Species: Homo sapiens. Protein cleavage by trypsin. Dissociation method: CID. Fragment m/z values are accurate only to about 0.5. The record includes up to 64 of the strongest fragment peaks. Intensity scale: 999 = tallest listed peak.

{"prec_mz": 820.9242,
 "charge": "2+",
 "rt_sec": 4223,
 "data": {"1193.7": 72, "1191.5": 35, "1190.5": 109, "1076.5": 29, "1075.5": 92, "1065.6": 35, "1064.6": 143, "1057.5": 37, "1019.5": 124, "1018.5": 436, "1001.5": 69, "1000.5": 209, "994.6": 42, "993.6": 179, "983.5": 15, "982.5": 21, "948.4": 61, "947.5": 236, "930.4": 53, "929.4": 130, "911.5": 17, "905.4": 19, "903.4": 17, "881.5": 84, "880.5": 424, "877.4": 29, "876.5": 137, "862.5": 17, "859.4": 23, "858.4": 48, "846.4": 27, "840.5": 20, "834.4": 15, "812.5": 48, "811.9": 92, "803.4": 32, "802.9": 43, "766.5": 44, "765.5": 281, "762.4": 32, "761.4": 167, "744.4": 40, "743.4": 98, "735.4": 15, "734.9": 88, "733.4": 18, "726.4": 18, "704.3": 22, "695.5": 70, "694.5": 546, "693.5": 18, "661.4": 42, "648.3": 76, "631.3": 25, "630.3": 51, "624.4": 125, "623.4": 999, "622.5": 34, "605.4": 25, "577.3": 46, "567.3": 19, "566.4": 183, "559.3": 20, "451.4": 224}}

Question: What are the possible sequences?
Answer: TAFQEALDAAGDK[+304.2071]
Assignment confidence: firm
Next best: none

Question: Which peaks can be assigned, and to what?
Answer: y1 451.4; y2 566.4; y3 623.4; y4 694.5; y5 765.5; y6 880.5; y7 993.6; y8 1064.6; y9 1193.7; y10²⁺ 661.4; y11²⁺ 734.9; b5 577.3; b6 648.3; b7 761.4; b8 876.5; b9 947.5; b10 1018.5; b11 1075.5; b12 1190.5; y3-H2O 605.4; y6-H2O 862.5; b6-H2O 630.3; b7-H2O 743.4; b8-H2O 858.4; b9-H2O 929.4; b10-H2O 1000.5; b11-H2O 1057.5; p-H2O²⁺ 811.9; y2 13C 567.3; y3 13C 624.4; y4 13C 695.5; b7 13C 762.4; y5 13C 766.5; b8 13C 877.4; y6 13C 881.5; b9 13C 948.4; y7 13C 994.6; b10 13C 1019.5; y8 13C 1065.6; b11 13C 1076.5; b12 13C 1191.5

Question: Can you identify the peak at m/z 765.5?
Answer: Peak at m/z 765.5, assigned y5: the last 5 residues (AAGDK), charge 1+.